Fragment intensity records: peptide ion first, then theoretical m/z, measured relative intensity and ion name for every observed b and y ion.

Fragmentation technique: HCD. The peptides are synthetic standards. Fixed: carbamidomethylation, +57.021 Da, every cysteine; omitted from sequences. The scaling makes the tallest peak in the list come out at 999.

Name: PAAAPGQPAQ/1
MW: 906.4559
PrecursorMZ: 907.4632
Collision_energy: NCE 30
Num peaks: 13
147.076 100 y(1)
169.097 60 b(2)
218.114 70 y(2)
240.134 150 b(3)
311.171 350 b(4)
315.166 659 y(3)
408.224 70 b(5)
443.225 60 y(4)
465.246 40 b(6)
593.304 539 b(7)
597.299 999 y(6)
668.336 160 y(7)
761.394 90 b(9)

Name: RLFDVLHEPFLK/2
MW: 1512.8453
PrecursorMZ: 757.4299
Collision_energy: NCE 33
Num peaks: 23
147.113 210 y(1)
260.197 330 y(2)
407.265 110 y(3)
417.261 30 b(3)
441.253 330 b(7)^2
442.255 60 y(7)^2
491.790 100 y(8)^2
504.318 999 y(4)
505.775 789 b(8)^2
532.288 569 b(4)
554.301 579 b(9)^2
627.835 559 b(10)^2
631.356 120 b(5)
633.361 130 y(5)
684.377 190 b(11)^2
744.440 360 b(6)
770.420 60 y(6)
881.499 380 b(7)
883.504 80 y(7)
982.572 370 y(8)
1010.542 849 b(8)
1254.663 50 b(10)
1367.747 30 b(11)

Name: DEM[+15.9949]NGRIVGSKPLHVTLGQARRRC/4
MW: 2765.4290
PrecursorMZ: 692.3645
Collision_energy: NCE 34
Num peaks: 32
179.048 889 y(1)
240.134 40 y(5)^3
245.077 450 b(2)
335.150 100 y(2)
360.142 130 b(6)^2
392.112 80 b(3)
416.685 40 b(7)^2
451.914 500 y(11)^3
489.609 120 y(12)^3
521.960 619 y(13)^3
559.304 340 y(9)^2
564.658 60 y(14)^3
584.302 30 b(16)^3
593.669 30 y(15)^3
602.293 40 b(11)^2
608.838 569 y(10)^2
612.676 30 y(16)^3
647.352 30 y(4)
650.819 140 b(12)^2
677.368 789 y(11)^2
719.278 90 b(6)
733.910 210 y(12)^2
782.436 999 y(13)^2
792.449 120 y(21)^3
811.436 90 b(22)^3
832.362 130 b(7)
903.469 50 y(7)
918.510 110 y(16)^2
931.430 130 b(8)
988.452 100 b(9)
1075.484 120 b(10)
1203.579 130 b(11)

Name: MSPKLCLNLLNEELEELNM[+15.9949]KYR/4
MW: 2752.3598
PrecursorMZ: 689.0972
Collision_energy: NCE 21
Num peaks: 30
219.080 361 b(2)
359.175 12 b(6)^2
415.717 36 b(7)^2
472.738 144 b(8)^2
485.245 12 y(7)^2
528.584 48 y(12)^3
529.280 289 b(9)^2
549.766 24 y(8)^2
566.279 72 y(13)^3
585.822 108 b(10)^2
603.973 36 y(14)^3
606.308 48 y(9)^2
641.988 12 y(15)^3
642.844 36 b(11)^2
670.829 96 y(10)^2
707.365 24 b(12)^2
717.342 24 b(6)
735.351 144 y(11)^2
792.372 831 y(12)^2
813.419 24 y(19)^3
828.428 24 b(14)^2
830.426 48 b(7)
840.440 144 y(6)
845.770 999 y(20)^3
848.914 457 y(13)^2
874.780 337 y(21)^3
905.456 132 y(14)^2
944.469 60 b(8)
962.478 72 y(15)^2
1057.553 60 b(9)

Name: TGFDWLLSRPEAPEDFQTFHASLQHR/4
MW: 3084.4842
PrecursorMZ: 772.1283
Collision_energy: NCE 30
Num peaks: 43
159.076 320 b(2)
175.119 200 y(1)
306.145 150 b(3)
312.178 100 y(2)
421.172 390 b(4)
424.728 290 y(7)^2
440.236 90 y(3)
498.262 100 y(8)^2
538.780 20 b(9)^2
548.786 90 y(9)^2
553.320 60 y(4)
571.609 80 y(14)^3
607.251 130 b(5)
612.815 30 y(10)^2
640.353 330 y(5)
686.349 320 y(11)^2
687.346 100 b(12)^2
711.390 460 y(6)
720.335 90 b(6)
722.687 110 y(18)^3
743.863 100 y(12)^2
751.698 519 y(19)^3
789.393 999 y(20)^3
808.384 60 y(13)^2
827.087 879 y(21)^3
833.419 40 b(7)
848.449 400 y(7)
856.911 220 y(14)^2
857.907 100 b(15)^2
889.114 709 y(22)^3
892.429 90 y(15)^2
920.451 50 b(8)
927.456 669 y(23)^3
971.131 20 b(25)^3
976.479 230 y(24)^3
995.486 380 y(25)^3
1005.477 190 y(17)^2
1076.552 40 b(9)
1096.565 160 y(9)
1183.585 20 y(20)^2
1224.623 30 y(10)
1371.692 30 y(11)
1373.685 20 b(12)

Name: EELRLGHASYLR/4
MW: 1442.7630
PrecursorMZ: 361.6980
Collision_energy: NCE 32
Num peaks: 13
175.119 899 y(1)
288.203 420 y(2)
305.171 20 y(5)^2
358.205 180 y(9)^3
373.701 140 y(6)^2
395.900 110 y(10)^3
402.212 80 y(7)^2
438.914 40 y(11)^3
451.266 380 y(3)
458.754 40 y(8)^2
538.298 999 y(4)
609.336 899 y(5)
698.383 30 b(6)

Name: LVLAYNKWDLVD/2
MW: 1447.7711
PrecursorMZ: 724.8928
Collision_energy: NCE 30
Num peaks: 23
134.045 40 y(1)
213.160 999 b(2)
233.113 300 y(2)
326.244 320 b(3)
346.197 10 y(3)
388.203 10 y(6)^2
397.281 130 b(4)
526.756 10 y(8)^2
552.298 140 b(9)^2
560.344 40 b(5)
608.840 20 b(10)^2
668.351 190 y(11)^2
674.387 30 b(6)
775.398 60 y(6)
802.482 30 b(7)
889.441 110 y(7)
988.561 40 b(8)
1052.505 160 y(8)
1103.588 460 b(9)
1123.542 150 y(9)
1216.672 260 b(10)
1236.626 170 y(10)
1335.694 40 y(11)

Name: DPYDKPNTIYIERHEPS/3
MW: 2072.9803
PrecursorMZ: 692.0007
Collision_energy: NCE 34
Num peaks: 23
106.050 50 y(1)
203.103 999 y(2)
213.087 290 b(2)
313.156 130 y(5)^2
376.150 230 b(3)
434.220 30 y(7)^2
466.211 60 b(8)^2
469.204 30 y(4)
491.177 180 b(4)
515.751 60 y(8)^2
625.305 110 y(5)
728.365 190 y(12)^2
754.348 210 y(6)
792.412 140 y(13)^2
849.926 120 y(14)^2
867.432 320 y(7)
931.458 190 y(15)^2
936.450 50 b(15)^2
1030.495 719 y(8)
1044.500 50 b(9)
1143.579 120 y(9)
1358.670 40 y(11)
1455.723 60 y(12)

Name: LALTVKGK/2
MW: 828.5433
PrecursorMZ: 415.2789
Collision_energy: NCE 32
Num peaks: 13
147.113 110 y(1)
185.128 969 b(2)
204.134 260 y(2)
266.676 40 y(5)^2
298.213 40 b(3)
323.218 250 y(6)^2
332.229 639 y(3)
358.737 90 y(7)^2
399.260 20 b(4)
431.298 410 y(4)
532.345 969 y(5)
645.429 999 y(6)
716.466 629 y(7)

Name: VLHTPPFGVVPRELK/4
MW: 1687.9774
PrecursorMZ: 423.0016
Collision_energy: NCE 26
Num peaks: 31
147.113 130 y(1)
213.160 20 b(2)
226.137 20 b(4)^2
260.197 180 y(2)
274.663 170 b(5)^2
321.700 140 y(5)^2
323.190 250 b(6)^2
350.219 60 b(3)
371.235 180 y(6)^2
381.229 40 y(10)^3
396.724 20 b(7)^2
413.580 120 y(11)^3
420.769 70 y(7)^2
425.235 10 b(8)^2
447.263 20 y(12)^3
449.279 999 y(8)^2
451.266 150 b(4)
492.949 60 y(13)^3
522.814 579 y(9)^2
530.644 70 y(14)^3
548.319 160 b(5)
571.340 270 y(10)^2
619.866 160 y(11)^2
642.393 549 y(5)
645.372 20 b(6)
670.390 60 y(12)^2
741.462 170 y(6)
840.530 20 y(7)
849.462 30 b(8)
897.552 70 y(8)
1044.620 10 y(9)

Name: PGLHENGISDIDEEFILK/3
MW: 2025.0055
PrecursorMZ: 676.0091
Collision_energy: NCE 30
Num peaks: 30
147.113 180 y(1)
155.081 20 b(2)
260.197 280 y(2)
268.166 40 b(3)
324.659 100 b(6)^2
353.169 430 b(7)^2
373.281 150 y(3)
405.224 130 b(4)
409.711 130 b(8)^2
453.227 140 b(9)^2
503.776 20 y(8)^2
510.741 669 b(10)^2
520.349 220 y(4)
534.267 170 b(5)
567.283 10 b(11)^2
624.796 90 b(12)^2
648.310 120 b(6)
649.392 150 y(5)
689.318 100 b(13)^2
705.331 839 b(7)
753.839 100 b(14)^2
778.435 300 y(6)
818.416 290 b(8)
893.461 999 y(7)
905.448 80 b(9)
1006.546 220 y(8)
1020.474 500 b(10)
1121.573 190 y(9)
1133.559 40 b(11)
1208.604 430 y(10)